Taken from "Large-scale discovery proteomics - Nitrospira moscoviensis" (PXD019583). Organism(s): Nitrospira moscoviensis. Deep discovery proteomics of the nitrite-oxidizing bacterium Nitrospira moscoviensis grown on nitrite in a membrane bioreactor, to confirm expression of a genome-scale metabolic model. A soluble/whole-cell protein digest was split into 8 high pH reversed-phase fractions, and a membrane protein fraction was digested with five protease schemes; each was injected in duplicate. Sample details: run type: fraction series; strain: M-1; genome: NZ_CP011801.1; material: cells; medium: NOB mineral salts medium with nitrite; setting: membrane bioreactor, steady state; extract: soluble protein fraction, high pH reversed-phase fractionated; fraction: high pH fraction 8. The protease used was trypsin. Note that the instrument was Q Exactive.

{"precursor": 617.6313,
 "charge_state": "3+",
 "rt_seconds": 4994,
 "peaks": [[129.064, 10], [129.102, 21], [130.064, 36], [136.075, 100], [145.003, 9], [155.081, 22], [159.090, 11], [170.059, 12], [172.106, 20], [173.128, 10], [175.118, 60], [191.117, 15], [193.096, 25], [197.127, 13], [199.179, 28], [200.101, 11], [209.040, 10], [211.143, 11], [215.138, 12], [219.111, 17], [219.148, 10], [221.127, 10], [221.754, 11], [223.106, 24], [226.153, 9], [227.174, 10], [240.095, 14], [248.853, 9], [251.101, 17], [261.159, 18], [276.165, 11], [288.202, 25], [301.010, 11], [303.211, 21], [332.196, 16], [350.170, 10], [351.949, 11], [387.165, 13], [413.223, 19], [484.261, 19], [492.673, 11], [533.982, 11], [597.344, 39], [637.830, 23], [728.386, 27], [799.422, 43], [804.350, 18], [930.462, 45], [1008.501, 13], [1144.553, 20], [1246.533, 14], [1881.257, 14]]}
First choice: QASYVASDVMAMLAHTR (near certain, 99%)
Modified residues: none | Elemental formula: C78H127N23O25S2 | Mass error: -5.1 ppm | Bonds covered: 10 of 16 | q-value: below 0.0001 | Observed mass: 1849.872 Da
Labelled peaks: imm(Y) = 136.075; a2 = 172.106; y1 = 175.118; b2 = 200.101; internal SY-28 = 223.106; internal SY = 251.101; y2 = 276.165; internal SYV = 350.170; y3 = 413.223; y4 = 484.261; y5 = 597.344; y6 = 728.386; y7 = 799.422; b8-18 = 804.350; y8 = 930.462; y10 = 1144.553